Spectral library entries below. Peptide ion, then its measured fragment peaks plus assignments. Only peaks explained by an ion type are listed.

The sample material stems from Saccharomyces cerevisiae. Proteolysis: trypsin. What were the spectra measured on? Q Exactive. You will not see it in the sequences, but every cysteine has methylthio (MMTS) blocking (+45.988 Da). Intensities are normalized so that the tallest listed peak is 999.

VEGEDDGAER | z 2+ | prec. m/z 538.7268
- 102.055 (134) (immonium E),
- 175.120 (96) (y1),
- 201.124 (804) (a2),
- 229.118 (455) (b2),
- 432.221 (360) (y4),
- 547.247 (108) (y5),
- 662.272 (132) (y6),
- 848.340 (999) (y8),
- 977.369 (106) (y9)
Confidence: 99%

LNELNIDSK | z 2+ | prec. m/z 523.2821
- 84.081 (218) (immonium K-NH3),
- 86.097 (999) (immonium L/I),
- 88.040 (81) (immonium D),
- 129.102 (316) (y1-H2O),
- 130.086 (56) (y1-NH3),
- 147.113 (93) (y1),
- 200.139 (64) (a2),
- 211.107 (67) (b2-NH3),
- 228.133 (168) (b2),
- 234.144 (157) (y2),
- 244.092 (56) (int(NE)),
- 336.189 (247) (y6-H2O(2+)),
- 349.171 (94) (y3),
- 357.176 (111) (b3),
- 462.255 (60) (y4),
- 576.297 (142) (y5),
- 671.370 (222) (y6-H2O),
- 689.383 (119) (y6),
- 818.421 (116) (y7),
- 932.463 (94) (y8)
Confidence: 99%

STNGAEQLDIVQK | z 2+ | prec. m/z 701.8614
- 101.071 (222) (immonium Q),
- 129.102 (999) (y1-H2O),
- 147.112 (778) (y1),
- 161.092 (219) (a2),
- 171.076 (299) (b2-H2O),
- 172.072 (309) (int(NG)),
- 189.086 (350) (b2),
- 201.123 (697) (int(LD-CO)),
- 229.117 (234) (int(LD)),
- 258.107 (209) (int(EQ)),
- 258.144 (297) (y2-NH3),
- 275.172 (279) (y2),
- 374.240 (714) (y3),
- 386.165 (230) (int(GAEQ)),
- 487.323 (383) (y4),
- 715.432 (371) (y6),
- 826.466 (263) (y7-NH3),
- 843.487 (347) (y7),
- 972.526 (842) (y8),
- 1043.554 (261) (y9),
- 1214.615 (227) (y11)
Confidence: 99%

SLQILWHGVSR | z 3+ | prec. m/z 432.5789
- 101.071 (146) (immonium Q),
- 110.071 (166) (immonium H),
- 159.091 (174) (immonium W),
- 173.128 (999) (a2),
- 175.118 (134) (y1),
- 201.123 (130) (b2),
- 214.155 (176) (int(LQ-CO)),
- 242.149 (128) (int(LQ)),
- 278.153 (167) (y5(2+)),
- 355.234 (67) (int(LQI)),
- 371.193 (69) (y6(2+)),
- 418.240 (328) (y4),
- 427.737 (59) (y7(2+)),
- 539.793 (147) (y9-NH3(2+)),
- 555.298 (353) (y5),
- 741.379 (238) (y6),
- 854.457 (185) (y7)
Confidence: 99%

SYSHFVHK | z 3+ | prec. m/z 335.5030
- 72.081 (158) (immonium V),
- 74.060 (31) (y1(2+)),
- 84.081 (784) (immonium K-NH3),
- 101.107 (70) (immonium K),
- 110.071 (616) (immonium H),
- 120.080 (180) (immonium F),
- 129.102 (564) (y1-H2O),
- 130.086 (263) (y1-NH3),
- 136.075 (628) (immonium Y),
- 147.112 (273) (y1),
- 197.102 (83) (int(SH-CO)),
- 207.086 (35) (int(SH-H2O)),
- 223.106 (999) (a2),
- 225.097 (396) (int(SH)),
- 237.133 (107) (int(VH)),
- 251.102 (38) (b2),
- 266.161 (195) (y2-H2O),
- 284.170 (155) (y2),
- 368.695 (117) (y6-H2O(2+)),
- 372.164 (165) (int(SHF)),
- 377.703 (172) (y6(2+)),
- 384.200 (158) (int(HFV)),
- 471.233 (109) (int(SHFV)),
- 512.294 (93) (y4-H2O),
- 530.308 (210) (y4)
Confidence: 98%